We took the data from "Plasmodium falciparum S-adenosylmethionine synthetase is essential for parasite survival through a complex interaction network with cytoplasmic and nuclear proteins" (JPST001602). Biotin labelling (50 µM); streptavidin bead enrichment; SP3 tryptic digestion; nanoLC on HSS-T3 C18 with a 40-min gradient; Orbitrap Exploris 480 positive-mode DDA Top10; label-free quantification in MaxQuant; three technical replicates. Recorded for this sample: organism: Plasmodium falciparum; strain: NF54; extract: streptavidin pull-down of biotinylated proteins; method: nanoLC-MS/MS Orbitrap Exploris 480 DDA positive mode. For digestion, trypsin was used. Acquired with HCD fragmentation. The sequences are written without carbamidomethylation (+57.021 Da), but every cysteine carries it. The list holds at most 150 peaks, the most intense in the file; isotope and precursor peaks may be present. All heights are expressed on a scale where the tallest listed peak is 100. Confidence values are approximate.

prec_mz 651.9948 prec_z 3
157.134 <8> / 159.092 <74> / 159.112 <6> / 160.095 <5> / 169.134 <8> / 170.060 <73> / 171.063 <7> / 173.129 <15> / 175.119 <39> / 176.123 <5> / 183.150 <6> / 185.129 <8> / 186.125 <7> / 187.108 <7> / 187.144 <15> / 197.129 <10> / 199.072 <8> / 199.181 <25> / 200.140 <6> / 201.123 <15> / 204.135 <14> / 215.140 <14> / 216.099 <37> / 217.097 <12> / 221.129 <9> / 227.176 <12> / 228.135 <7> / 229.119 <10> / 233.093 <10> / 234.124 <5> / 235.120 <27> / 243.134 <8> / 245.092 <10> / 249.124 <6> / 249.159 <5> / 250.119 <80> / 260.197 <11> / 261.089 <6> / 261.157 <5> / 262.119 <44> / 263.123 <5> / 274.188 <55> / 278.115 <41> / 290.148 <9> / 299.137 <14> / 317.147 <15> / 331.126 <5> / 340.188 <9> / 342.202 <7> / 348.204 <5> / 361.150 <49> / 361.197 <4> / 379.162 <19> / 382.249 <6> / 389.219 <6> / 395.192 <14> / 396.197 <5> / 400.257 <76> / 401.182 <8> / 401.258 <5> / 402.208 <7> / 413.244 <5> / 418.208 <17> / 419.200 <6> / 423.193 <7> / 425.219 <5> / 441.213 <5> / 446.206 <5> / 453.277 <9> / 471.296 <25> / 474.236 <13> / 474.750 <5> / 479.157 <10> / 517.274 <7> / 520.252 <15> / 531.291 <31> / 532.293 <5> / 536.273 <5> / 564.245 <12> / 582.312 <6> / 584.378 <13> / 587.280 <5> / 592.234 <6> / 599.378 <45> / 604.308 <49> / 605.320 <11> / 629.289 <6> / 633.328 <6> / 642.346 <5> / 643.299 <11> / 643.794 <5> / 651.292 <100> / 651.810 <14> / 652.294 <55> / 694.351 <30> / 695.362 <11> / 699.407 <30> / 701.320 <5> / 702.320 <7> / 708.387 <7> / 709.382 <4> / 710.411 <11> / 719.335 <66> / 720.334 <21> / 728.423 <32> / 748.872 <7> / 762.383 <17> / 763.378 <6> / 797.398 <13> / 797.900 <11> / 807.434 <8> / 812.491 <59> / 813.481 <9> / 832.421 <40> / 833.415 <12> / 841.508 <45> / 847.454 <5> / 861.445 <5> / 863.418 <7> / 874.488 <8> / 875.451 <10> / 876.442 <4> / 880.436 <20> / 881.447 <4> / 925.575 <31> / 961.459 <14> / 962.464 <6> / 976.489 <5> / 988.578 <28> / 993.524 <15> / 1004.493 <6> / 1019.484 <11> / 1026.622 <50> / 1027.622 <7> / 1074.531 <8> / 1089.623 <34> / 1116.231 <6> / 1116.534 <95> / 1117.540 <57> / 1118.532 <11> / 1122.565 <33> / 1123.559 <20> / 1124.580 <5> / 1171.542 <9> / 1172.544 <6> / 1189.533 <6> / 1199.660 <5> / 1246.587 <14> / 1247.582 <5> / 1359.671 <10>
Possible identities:
  FNVPHIGDIEIDSQDVR [99%]
Mods: none
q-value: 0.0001
Neutral mass: 1952.963 Da
Residues the ladder does not order: F1-N2, G7-D8
Labelled peaks:
ion	m/z
y6	719.335
y2	274.188
y5	604.308
b2	262.119
y7	832.421
y1	175.119
b10	1122.565
y6 13C	720.334
b8	880.436
b10 13C	1123.559
b9	993.524
int. PHIGD	520.252
y8	961.459
y11	1246.587
y14^2	797.398
y14^2 13C	797.900
b2-NH3	245.092
y12	1359.671
y10-H2O	1171.542
y9	1074.531
y4	517.274
b6	708.387
b8-NH3	863.418
y13^2	748.872
y10-H2O 13C	1172.544
y3	389.219
y8 13C	962.464
y6-H2O	701.320
y5-NH3	587.280
b9-NH3	976.489
y11 13C	1247.582
b2 13C	263.123
b4-NH3	441.213
int. DSQ	331.126
a2	234.124
y1 13C	176.123
int. PHI	348.204
b8 13C	881.447
Probable co-eluting peptide: TNTFIEPLEIK (2+), giving b2 216.099, y2 260.197, b3 317.147, y5 599.378, y6 728.423, y7 841.508, y8 988.578, y9 1089.623